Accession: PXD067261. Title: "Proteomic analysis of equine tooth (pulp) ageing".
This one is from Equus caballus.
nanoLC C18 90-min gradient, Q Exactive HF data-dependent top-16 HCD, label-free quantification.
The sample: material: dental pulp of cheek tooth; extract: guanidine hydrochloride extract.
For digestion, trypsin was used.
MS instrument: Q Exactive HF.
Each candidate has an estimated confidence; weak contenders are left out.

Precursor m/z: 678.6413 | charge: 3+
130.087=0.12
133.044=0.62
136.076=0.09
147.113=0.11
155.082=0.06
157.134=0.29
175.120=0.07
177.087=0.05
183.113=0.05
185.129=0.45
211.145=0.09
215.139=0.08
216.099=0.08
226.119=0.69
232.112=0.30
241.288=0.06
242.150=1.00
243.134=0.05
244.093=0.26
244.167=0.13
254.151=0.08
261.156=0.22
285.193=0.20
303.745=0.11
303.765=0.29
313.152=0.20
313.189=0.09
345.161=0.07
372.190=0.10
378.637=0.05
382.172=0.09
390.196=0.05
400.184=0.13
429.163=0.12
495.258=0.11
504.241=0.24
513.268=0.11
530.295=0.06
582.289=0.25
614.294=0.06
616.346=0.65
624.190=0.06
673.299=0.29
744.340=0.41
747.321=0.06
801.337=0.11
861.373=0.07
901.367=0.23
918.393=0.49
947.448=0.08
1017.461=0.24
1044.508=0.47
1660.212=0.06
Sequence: PQSSLC[Carbamidomethyl]ALC[Carbamidomethyl]VGNNENENK (confidence 99%)
Elemental formula: C80H132N26O32S2
Monoisotopic mass: 2032.8942 Da
Precursor mass error: +3.8 ppm
Bonds covered: 13 of 17
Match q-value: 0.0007
Protein match: Lactotransferrin (LTF, O77811)
Residues: 503-520
Cleavage: one end was not made by the enzyme
Order not fixed by the main ion series: P1-Q2, L8-C9, N12-E14
Ion assignments: 147.113 is y_1, 261.156 is y_2, 390.196 is y_3, 504.241 is y_4, 861.373 is y_7, 918.393 is y_8, 226.119 is b_2, 313.152 is b_3, 400.184 is b_4, 513.268 is b_5, 673.299 is b_6, 744.340 is b_7, 1017.461 is b_9, 130.087 is y_1-NH3, 372.190 is y_3-H2O, 901.367 is y_8-NH3, 382.172 is b_4-H2O, 495.258 is b_5-H2O, 345.161 is int LC[Carbamidomethyl]A, 133.044 is immonium C(cam)